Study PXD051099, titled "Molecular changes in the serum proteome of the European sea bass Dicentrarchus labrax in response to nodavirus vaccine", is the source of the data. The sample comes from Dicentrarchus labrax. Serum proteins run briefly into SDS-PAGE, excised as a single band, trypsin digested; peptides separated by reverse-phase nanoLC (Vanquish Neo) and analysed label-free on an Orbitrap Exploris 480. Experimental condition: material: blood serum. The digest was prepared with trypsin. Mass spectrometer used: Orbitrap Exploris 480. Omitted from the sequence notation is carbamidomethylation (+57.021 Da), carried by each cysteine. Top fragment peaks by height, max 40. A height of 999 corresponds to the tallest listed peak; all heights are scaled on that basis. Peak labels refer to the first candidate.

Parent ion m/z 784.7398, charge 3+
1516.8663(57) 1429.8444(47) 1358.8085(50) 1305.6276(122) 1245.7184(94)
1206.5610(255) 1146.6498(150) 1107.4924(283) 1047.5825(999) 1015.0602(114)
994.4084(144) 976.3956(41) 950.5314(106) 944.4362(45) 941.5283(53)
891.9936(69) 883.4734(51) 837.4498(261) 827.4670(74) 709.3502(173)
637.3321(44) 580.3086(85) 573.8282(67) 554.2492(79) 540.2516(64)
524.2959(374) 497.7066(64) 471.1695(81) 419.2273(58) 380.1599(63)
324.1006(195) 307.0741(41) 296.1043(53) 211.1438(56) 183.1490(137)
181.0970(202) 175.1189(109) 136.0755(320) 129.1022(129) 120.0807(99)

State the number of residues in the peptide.
Residue count: 19.

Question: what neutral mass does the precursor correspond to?
That works out to 2351.198 Da: (m/z − 1.00728) × 3.

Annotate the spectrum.
ion	m/z
y1	175.1189
y4	580.3086
y5	709.3502
y6	837.4498
y6++	419.2273
y7	950.5314
y8	1047.5825
y8++	524.2959
y9	1146.6498
y9++	573.8282
y10	1245.7184
y11	1358.8085
y12	1429.8444
y13	1516.8663
y14++	827.4670
y15++	891.9936
y16++	941.5283
y17++	1015.0602
b2	324.1006
b3	471.1695
b8	994.4084
b8++	497.7066
b9	1107.4924
b9++	554.2492
b10	1206.5610
b11	1305.6276
y15-NH3++	883.4734
b8-H2O	976.3956
a2	296.1043
int. PI-CO	183.1490
int. PI	211.1438
immonium F	120.0807
immonium Y	136.0755

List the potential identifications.
YCFVEHSALVVPIKELYER (prob. 99%)